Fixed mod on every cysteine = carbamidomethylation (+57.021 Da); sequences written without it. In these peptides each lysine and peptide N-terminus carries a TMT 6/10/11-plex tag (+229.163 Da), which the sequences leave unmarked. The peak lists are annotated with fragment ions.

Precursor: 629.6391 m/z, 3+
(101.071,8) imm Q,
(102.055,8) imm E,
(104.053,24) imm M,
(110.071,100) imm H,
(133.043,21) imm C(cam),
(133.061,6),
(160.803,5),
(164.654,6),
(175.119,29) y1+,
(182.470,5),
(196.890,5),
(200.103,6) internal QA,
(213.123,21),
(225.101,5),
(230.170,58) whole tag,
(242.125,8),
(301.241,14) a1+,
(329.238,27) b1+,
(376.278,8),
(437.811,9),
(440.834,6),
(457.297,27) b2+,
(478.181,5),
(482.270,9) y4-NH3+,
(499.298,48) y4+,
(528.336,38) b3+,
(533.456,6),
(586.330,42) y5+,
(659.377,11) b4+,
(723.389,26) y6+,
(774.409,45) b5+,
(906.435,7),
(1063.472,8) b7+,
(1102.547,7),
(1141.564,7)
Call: VQAMDCETHSPQVR 99%
PTMs: only the fixed ones
Elemental formula: C74[13C]4H128N23[15N]O26S2
Calculated mass: 1885.8978 Da
Mass error: -1.2 ppm
Intensity explained: 82%
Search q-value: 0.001
Protein match: Dual specificity tyrosine-phosphorylation-regulated kinase 1A (DYRK1A, Q13627)
Residues: 546-559
Taxon: Homo sapiens
Observed mass: 1885.895 Da
Cleavage: one end was not made by the enzyme

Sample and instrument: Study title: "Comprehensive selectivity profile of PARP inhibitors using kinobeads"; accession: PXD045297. Sample source (organism): Homo sapiens. Conditions of this sample: material: lysate mix of HEK293, K-562, HepG2 cells and placenta; method: kinobeads pull-down, TMT labelled. The digestion used trypsin.